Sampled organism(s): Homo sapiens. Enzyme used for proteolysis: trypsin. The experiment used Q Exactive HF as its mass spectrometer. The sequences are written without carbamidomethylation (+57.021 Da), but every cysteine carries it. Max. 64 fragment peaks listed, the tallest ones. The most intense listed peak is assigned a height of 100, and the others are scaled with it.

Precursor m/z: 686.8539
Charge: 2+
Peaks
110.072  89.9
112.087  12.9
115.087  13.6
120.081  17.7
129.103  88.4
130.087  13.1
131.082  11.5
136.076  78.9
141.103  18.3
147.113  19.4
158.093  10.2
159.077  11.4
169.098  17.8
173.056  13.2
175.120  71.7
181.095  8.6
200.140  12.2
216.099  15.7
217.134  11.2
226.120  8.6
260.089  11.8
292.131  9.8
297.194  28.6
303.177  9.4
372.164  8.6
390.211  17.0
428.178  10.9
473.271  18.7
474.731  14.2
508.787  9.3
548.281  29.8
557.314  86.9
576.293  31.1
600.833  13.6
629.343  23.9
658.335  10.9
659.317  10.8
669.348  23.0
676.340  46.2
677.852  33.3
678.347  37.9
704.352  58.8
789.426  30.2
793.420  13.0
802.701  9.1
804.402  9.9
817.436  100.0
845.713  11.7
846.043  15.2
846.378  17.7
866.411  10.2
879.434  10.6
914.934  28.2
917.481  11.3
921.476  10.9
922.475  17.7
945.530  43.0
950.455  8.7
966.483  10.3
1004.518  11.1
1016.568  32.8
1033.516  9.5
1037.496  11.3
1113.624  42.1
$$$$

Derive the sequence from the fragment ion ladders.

The uncharged mass of the precursor at m/z 686.8539 (2+) is 1371.693 Da.

Beginning at water plus a proton (19.018), read the y ions from the C-terminus:
y1 175.120: +156.102 = R
y2 303.177: +128.057 = Q
y3 390.211: +87.034 = S
y4 576.293: +186.082 = W
y5 704.352: +128.059 = Q
y6 817.436: +113.084 = L/I
y7 945.530: +128.094 = K
y8 1016.568: +71.038 = A
y9 1113.624: +97.056 = P
Step from the final y ion to the whole peptide (MH+): 259.08 = a gap, left open

b series from the N-terminal end, starting value H+ (1.007):
b2 173.056: +172.049 = tentatively D + G, order unknown
b3 260.089: +87.033 = S
b5 428.178: +168.089 = tentatively A + P, order unknown

That gives <gap 172.049>SPAKLQWSQR; these steps do not settle the rest. Leu and Ile weigh the same, so both are written L.

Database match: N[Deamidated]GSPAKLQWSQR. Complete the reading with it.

172.049 = N[Deamidated]G (calculated 172.048)
The peptide's calculated mass is 1371.690 Da.

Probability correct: 99%
Identified fragments:
- 112.087: imm(R-NH3)
- 141.103: int. PA-CO
- 158.093: y1-NH3+
- 169.098: int. PA
- 173.056: b2+
- 175.120: y1+
- 200.140: int. AK
- 216.099: int. SQ
- 260.089: b3+
- 297.194: int. PAK
- 303.177: y2+
- 390.211: y3+
- 428.178: b5+
- 473.271: y7++
- 508.787: y8++
- 557.314: y9++
- 576.293: y4+
- 600.833: y10++
- 629.343: y11++
- 677.852: precursor-H2O++
- 678.347: precursor-NH3++
- 704.352: y5+
- 817.436: y6+
- 945.530: y7+
- 966.483: b9-NH3+
- 1016.568: y8+
- 1113.624: y9+